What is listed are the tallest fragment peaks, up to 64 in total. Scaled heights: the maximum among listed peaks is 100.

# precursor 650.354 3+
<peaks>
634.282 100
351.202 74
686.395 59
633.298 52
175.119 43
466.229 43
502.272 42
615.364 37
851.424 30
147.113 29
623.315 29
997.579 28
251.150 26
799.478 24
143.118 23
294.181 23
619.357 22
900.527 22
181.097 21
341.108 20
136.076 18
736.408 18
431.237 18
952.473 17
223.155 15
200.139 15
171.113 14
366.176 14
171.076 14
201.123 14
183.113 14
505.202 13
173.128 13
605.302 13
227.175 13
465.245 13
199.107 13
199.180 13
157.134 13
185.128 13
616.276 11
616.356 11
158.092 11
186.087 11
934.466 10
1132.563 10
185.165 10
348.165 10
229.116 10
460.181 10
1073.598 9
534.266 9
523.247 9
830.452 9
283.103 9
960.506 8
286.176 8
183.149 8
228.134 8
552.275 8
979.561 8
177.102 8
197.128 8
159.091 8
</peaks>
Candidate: HLDVSALDTPTLALANAAR
Posterior probability: 0.99
Modified residues: none
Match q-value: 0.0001
Protein: Putative inorganic phosphate export protein YjbB (yjbB, Q8X5Z7)
Residues: 319-337
Protein's organism: Escherichia coli
Neutral mass: 1948.040 Da
Order not fixed by the main ion series: H1-L2, L7-D8, N16-A18
Peak identities:
175.119,y1 +R
431.237,y4 +NAA
502.272,y5 +A
615.364,y6 +L
686.395,y7 +A
799.478,y8 +L
900.527,y9 +T
997.579,y10 +P
251.150,b2 +HL
366.176,b3 +D
465.245,b4 +V
552.275,b5 +S
623.315,b6 +A
851.424,b8 +LD
952.473,b9 +T
158.092,y1-17
979.561,y10-18
348.165,b3-18
534.266,b5-18
605.302,b6-18
934.466,b9-18
1132.563,b11-18
223.155,a2
157.134,int(AL-28)
171.113,int(TP-28)
181.097,int(TP-18)
185.128,int(AL)
186.087,int(AN)
199.107,int(TP)
286.176,int(TLA)

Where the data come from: Sample source (organism): Escherichia coli. Proteolytic enzyme: trypsin. MS/MS on Q Exactive, fragmentation by HCD.